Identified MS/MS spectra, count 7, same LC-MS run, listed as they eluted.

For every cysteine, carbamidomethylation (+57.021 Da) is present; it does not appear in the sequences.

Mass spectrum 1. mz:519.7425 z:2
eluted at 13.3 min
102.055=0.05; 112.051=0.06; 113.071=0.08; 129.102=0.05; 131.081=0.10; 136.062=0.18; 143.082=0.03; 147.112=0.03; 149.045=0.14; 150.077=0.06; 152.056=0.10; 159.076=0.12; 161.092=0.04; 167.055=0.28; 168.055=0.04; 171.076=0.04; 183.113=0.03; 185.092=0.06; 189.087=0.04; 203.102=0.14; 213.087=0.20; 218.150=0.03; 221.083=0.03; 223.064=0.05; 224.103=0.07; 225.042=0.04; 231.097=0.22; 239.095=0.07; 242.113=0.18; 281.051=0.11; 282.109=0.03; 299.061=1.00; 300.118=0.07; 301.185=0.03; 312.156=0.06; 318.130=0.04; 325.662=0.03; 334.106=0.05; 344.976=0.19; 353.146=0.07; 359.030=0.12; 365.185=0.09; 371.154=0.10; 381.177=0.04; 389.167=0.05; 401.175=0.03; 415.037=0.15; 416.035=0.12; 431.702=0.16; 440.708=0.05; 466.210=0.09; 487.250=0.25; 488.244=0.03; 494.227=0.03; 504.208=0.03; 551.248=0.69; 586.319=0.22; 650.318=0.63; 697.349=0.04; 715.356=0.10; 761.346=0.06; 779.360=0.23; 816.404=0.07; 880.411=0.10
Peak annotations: y1 +K at 147.11; y2 +A at 218.15; y3 +M(ox) at 365.19; y4 +E at 494.23; y5 +G at 551.25; y6 +V at 650.32; y6(2+) at 325.66; y7 +E at 779.36; y8 +T at 880.41; y8(2+) at 440.71; b2 +AS at 159.08; b4 +TE at 389.17; y1-18 at 129.10; y3-64 at 301.19; y5-64 at 487.25; y6-64 at 586.32; y7-18 at 761.35; y7-18(2+) at 381.18; y8-64 at 816.40; y8-18(2+) at 431.70; b3-18 at 242.11; b4-18 at 371.15; a2 at 131.08; STE-18 internal at 300.12; STE internal at 318.13; GEM(ox) internal at 334.11; Imm-E at 102.06
Suggested sequence: ASTEVGEM(ox)AK
Probability correct: 99%
Lower-ranked matches: none found
Modified residues: oxidation on M8; Elemental formula: C41H71N11O18S; Explained intensity: 46%; Observed mass: 1037.470 Da

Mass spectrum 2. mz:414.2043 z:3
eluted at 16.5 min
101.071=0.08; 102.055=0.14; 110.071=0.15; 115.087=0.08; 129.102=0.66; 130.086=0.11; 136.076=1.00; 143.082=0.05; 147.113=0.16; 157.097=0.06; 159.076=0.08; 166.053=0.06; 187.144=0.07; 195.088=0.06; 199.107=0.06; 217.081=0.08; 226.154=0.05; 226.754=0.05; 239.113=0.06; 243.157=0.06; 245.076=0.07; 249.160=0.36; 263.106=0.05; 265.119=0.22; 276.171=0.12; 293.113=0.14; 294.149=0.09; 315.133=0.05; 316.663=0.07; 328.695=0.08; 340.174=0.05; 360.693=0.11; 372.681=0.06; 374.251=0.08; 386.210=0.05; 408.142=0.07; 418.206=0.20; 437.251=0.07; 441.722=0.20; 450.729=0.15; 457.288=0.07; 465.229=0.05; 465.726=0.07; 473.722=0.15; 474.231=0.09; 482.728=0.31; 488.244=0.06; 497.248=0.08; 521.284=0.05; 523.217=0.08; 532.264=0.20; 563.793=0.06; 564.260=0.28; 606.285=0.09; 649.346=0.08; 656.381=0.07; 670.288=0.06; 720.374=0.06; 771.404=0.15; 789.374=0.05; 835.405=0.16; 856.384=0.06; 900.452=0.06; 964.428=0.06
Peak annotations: y1 +K at 147.11; y3 +AR at 374.25; y4 +M(ox) at 521.28; y5 +Q at 649.35; y6 +A at 720.37; y6(2+) at 360.69; y7 +D at 835.41; y7(2+) at 418.21; y8(2+) +E at 482.73; y9(2+) +Y at 564.26; y1-18 at 129.10; y1-17 at 130.09; y4-64 at 457.29; y5-17(2+) at 316.66; y6-64 at 656.38; y6-64(2+) at 328.70; y7-64 at 771.40; y7-64(2+) at 386.21; y8-64 at 900.45; y8-64(2+) at 450.73; y8-18(2+) at 473.72; y9-64(2+) at 532.26; a2 at 249.16; ED-28 internal at 217.08; ED internal at 245.08; YE-28 internal at 265.12; YE internal at 293.11; YED internal at 408.14; Imm-Q at 101.07; Imm-E at 102.06; Imm-Y at 136.08
Suggested sequence: LYEDAQM(ox)ARK
Probability correct: 99%
Lower-ranked matches: none found
Modified residues: oxidation on M7; Elemental formula: C52H85N15O18S; Explained intensity: 70%; Observed mass: 1239.591 Da

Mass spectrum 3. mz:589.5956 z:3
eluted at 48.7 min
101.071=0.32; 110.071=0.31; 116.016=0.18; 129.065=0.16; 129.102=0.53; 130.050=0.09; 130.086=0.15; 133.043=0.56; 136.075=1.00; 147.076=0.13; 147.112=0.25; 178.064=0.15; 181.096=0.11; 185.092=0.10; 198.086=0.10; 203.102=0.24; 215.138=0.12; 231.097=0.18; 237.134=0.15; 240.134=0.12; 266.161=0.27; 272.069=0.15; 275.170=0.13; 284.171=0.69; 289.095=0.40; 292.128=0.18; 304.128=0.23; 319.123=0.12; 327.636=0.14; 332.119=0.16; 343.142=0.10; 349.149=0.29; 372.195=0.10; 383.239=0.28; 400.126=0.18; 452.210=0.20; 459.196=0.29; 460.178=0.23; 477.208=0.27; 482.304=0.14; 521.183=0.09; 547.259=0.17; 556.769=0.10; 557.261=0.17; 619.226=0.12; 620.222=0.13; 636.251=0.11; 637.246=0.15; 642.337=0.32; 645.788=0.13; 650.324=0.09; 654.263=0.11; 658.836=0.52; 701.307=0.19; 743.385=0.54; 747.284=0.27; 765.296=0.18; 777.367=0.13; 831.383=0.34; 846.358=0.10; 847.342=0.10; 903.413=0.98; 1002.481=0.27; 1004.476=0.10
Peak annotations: y1 +K at 147.11; y2 +H at 284.17; y3 +V at 383.24; y4 +V at 482.30; y5 +C at 642.34; y6 +T at 743.39; y6(2+) at 372.20; y7 +C at 903.41; y7(2+) at 452.21; y8 +V at 1002.48; y10(2+) +CQ at 645.79; b3 +QGY at 349.15; b4 +Q at 477.21; b6 +CQ at 765.30; y1-18 at 129.10; y1-17 at 130.09; y2-18 at 266.16; y9-18(2+) at 556.77; y9-17(2+) at 557.26; y11-17(2+) at 701.31; b3-17 at 332.12; b4-18 at 459.20; b4-17 at 460.18; b5-18 at 619.23; b6-18 at 747.28; b7-18 at 846.36; b7-17 at 847.34; a1 at 101.07; VH internal at 237.13; QC internal at 289.10; YQ internal at 292.13; VCTC internal at 521.18; Imm-H at 110.07; Imm-C(cam) at 133.04; Imm-Y at 136.08
Suggested sequence: QGYQCQVCTCVVHK
Probability correct: 99%
Lower-ranked matches: none found
Modified residues: only the fixed ones; Elemental formula: C72H115N23O23S3; Explained intensity: 69%; Observed mass: 1765.765 Da

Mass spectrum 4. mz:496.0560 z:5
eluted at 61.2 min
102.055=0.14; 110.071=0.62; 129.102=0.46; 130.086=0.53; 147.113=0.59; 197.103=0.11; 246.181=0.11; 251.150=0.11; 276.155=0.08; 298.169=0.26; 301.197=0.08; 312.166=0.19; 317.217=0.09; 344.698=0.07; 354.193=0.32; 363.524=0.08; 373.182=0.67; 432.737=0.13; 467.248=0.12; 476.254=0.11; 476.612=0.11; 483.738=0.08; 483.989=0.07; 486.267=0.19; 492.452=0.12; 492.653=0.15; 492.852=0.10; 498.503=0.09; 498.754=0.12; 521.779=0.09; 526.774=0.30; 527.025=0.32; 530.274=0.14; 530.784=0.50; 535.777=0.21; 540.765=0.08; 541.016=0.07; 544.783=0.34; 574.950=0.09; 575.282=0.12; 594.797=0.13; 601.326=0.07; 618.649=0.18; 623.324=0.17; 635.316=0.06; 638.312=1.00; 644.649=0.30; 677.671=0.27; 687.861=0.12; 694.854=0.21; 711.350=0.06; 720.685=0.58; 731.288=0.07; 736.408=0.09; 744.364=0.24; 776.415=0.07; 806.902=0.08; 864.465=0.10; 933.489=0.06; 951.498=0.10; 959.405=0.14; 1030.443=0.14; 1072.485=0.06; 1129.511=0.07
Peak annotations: y1 +K at 147.11; y2 +V at 246.18; y3 +A at 317.22; y9(2+) at 530.27; y10(2+) +E at 594.80; y11(2+) +S at 638.31; y12(2+) +I at 694.85; y14(2+) +SH at 806.90; y16(3+) +IQ at 618.65; b3 +TRD at 373.18; b4 +L at 486.27; b5 +H at 623.32; b5(2+) at 312.17; b6 +I at 736.41; b7 +Q at 864.47; b7(2+) at 432.74; b8 +S at 951.50; b8(2+) at 476.25; b9(2+) +H at 544.78; b9(3+) at 363.52; b10(2+) +I at 601.33; b16(3+) at 644.65; b17(3+) +V at 677.67; b18(3+) +E at 720.69; b19(3+) +A at 744.36; y1-18 at 129.10; y1-17 at 130.09; b8-18 at 933.49; b8-18(2+) at 467.25; b9-18(2+) at 535.78; precursor-18(5+) at 492.45; precursor-17(5+) at 492.65; LH internal at 251.15; Imm-E at 102.06; Imm-H at 110.07; precursor-17(5+) M+1 at 492.85
Suggested sequence: TRDLHIQSHISENRDEVEAVK
Probability correct: 99%
Lower-ranked matches: none found
Modified residues: none; Elemental formula: C103H170N34O37; Explained intensity: 70%; Observed mass: 2475.244 Da

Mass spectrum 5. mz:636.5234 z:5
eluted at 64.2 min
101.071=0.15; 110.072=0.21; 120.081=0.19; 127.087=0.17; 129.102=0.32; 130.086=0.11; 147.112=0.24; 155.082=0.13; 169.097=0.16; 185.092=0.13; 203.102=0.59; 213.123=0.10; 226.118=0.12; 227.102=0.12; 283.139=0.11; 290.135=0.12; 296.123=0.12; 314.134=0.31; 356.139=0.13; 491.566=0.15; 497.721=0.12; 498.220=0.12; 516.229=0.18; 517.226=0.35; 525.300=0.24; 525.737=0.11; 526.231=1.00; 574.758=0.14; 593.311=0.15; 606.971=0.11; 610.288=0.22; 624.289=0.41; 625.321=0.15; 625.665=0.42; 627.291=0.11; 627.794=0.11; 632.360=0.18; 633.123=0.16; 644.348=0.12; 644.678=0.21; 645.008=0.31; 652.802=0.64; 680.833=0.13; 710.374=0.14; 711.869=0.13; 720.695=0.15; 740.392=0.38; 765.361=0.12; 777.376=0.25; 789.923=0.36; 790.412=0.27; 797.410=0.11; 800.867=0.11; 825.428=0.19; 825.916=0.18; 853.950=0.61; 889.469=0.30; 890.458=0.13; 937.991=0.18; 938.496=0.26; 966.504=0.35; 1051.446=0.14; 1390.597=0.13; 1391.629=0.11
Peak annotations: y1 +K at 147.11; y3(2+) +EE at 203.10; y15(2+) at 797.41; y16(2+) +G at 825.92; y18(3+) +PA at 606.97; b3 +MSH at 356.14; b4(2+) +P at 227.10; b7 +PNI at 777.38; b12(2+) at 680.83; y1-18 at 129.10; y1-17 at 130.09; precursor-17(5+) at 633.12; Imm-Q at 101.07; Imm-H at 110.07
Suggested sequence: MSHPPNIPKEQTPAGTSNTTSVSVKPSEEK
Probability correct: 90%
Lower-ranked matches: none found
Modified residues: none; Elemental formula: C134H220N38O49S; Explained intensity: 20%; Observed mass: 3177.581 Da

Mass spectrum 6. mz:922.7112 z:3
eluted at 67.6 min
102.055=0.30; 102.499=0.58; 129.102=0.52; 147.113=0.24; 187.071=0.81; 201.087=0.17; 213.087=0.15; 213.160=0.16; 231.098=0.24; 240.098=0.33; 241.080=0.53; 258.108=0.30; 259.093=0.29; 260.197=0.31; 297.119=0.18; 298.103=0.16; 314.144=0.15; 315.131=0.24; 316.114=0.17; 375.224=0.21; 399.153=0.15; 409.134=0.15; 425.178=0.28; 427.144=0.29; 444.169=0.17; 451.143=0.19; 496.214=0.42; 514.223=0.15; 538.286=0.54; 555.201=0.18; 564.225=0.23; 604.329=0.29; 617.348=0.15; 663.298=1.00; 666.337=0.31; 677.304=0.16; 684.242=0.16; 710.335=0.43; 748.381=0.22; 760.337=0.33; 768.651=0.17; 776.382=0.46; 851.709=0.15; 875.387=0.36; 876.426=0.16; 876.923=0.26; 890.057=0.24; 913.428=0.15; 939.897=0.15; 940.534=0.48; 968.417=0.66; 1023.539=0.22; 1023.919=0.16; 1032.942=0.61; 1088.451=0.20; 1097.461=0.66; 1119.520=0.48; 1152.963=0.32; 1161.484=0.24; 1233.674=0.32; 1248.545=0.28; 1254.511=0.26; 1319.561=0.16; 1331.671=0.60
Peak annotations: y1 +K at 147.11; y5 at 604.33; y10 at 1119.52; y11 +E at 1248.55; y14(2+) +AEA at 760.34; y16(2+) +TE at 875.39; y17(2+) +E at 939.90; y18(2+) +G at 968.42; y19(2+) +E at 1032.94; y20(2+) +E at 1097.46; y21(2+) +Q at 1161.48; y23(2+) +GE at 1254.51; b2 +EE at 259.09; b3 +G at 316.11; y1-18 at 129.10; y19-18(2+) at 1023.92; y20-18(2+) at 1088.45; y21-17(2+) at 1152.96; b2-18 at 241.08; b3-18 at 298.10; b4-18 at 427.14; b5-18 at 555.20; b6-18 at 684.24; a1 at 102.06; a2 at 231.10; AEG-18 internal at 240.10; AEG internal at 258.11; GEQ-18 internal at 297.12; GEQ internal at 315.13; EGEQ internal at 444.17
Suggested sequence: EEGEQEEGETEAEAEGEEAEAKEEK
Probability correct: 99%
Lower-ranked matches: none found
Modified residues: none; Elemental formula: C109H168N28O56; Explained intensity: 47%; Observed mass: 2765.112 Da

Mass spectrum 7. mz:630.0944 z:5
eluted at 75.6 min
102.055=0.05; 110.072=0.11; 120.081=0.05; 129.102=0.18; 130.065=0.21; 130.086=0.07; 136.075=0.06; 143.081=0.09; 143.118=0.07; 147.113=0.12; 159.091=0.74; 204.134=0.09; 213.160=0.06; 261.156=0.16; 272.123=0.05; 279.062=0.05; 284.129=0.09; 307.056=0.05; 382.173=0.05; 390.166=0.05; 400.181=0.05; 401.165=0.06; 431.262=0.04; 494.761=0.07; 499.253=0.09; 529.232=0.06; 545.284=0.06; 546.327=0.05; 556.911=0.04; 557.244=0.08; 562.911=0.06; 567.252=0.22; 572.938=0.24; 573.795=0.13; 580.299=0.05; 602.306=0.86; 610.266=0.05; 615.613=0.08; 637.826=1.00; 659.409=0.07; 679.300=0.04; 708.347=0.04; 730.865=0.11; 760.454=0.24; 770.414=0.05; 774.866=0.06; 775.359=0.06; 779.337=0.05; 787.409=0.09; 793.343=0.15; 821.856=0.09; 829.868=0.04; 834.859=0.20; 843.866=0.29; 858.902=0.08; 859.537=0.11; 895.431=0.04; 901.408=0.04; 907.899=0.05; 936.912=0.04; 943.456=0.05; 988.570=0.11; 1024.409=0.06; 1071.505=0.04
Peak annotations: y1 +K at 147.11; y2 +G at 204.13; y3 +G at 261.16; y5 +GL at 431.26; y11(2+) at 494.76; y12(2+) +T at 545.28; y13(2+) +G at 573.80; y14(2+) +G at 602.31; y15(2+) +A at 637.83; y16(2+) +W at 730.87; y20(2+) at 895.43; y23(3+) +PHV at 708.35; b5 at 567.25; b5(2+) at 284.13; b7 +PD at 779.34; b7(2+) at 390.17; b9 +NM at 1024.41; b12(2+) +PHV at 679.30; b15(2+) +GGN at 793.34; b15(3+) at 529.23; b16(2+) +T at 843.87; b16(3+) at 562.91; b17(2+) +W at 936.91; y1-18 at 129.10; y1-17 at 130.09; b16-18(2+) at 834.86; Imm-E at 102.06; Imm-H at 110.07; Imm-W at 159.09
Suggested sequence: HGKEDPDNMPHVGGNTWAGGTGGRDTAGLGGK
Probability correct: 90%
Lower-ranked matches: none found
Modified residues: none; Elemental formula: C130H200N44O46S; Explained intensity: 66%; Observed mass: 3145.436 Da

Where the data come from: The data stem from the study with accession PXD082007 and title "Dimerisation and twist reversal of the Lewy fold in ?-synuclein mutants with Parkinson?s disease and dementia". Sample species: Homo sapiens. Experimental condition: material: brain; extract: sarkosyl-insoluble fraction; method: label-free LC-MS/MS, Q Exactive Plus. Digestion enzyme: trypsin. Fragmentation: HCD.